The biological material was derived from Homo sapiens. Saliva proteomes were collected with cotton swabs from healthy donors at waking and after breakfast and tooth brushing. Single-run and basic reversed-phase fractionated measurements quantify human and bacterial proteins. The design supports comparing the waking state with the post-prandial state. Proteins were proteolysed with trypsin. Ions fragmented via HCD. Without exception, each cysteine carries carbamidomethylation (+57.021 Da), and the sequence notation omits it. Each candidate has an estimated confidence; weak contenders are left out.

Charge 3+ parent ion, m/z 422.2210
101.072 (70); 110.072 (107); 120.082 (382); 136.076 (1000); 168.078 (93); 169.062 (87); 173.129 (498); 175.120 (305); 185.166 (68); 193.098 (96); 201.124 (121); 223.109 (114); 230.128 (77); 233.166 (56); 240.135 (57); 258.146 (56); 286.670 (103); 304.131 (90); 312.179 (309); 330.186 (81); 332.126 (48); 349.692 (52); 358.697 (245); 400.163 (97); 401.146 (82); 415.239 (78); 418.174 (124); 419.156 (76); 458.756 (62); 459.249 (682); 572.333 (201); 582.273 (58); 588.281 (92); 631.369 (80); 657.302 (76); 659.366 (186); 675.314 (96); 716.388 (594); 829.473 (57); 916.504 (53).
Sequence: QGYSLGSLFHR
Match confidence: confident
Next best: n/a
Precursor mass error: +4.1 ppm
Matched intensity: 88%
Protein: Three prime repair exonuclease 2 (TREX2, Q9BQ50)
Organism: Homo sapiens
Precursor neutral mass: 1263.641 Da
Residues the ladder does not order: Q1-Y3
Peak assignments:
101.072 a1
110.072 immonium H
120.082 immonium F
136.076 immonium Y
168.078 b2-H2O
169.062 b2-NH3
173.129 internal SL-CO
175.120 y1
201.124 internal SL
230.128 y3²⁺
240.135 internal SLG-H2O
258.146 internal SLG
286.670 y4²⁺
312.179 y2
330.186 y5²⁺
332.126 b3-NH3
349.692 y6-H2O²⁺
358.697 y6²⁺
415.239 y7²⁺
418.174 b4-H2O
419.156 b4-NH3
458.756 y8²⁺
459.249 y3
572.333 y4
588.281 b6-H2O
659.366 y5
675.314 b7-H2O
716.388 y6
829.473 y7
916.504 y8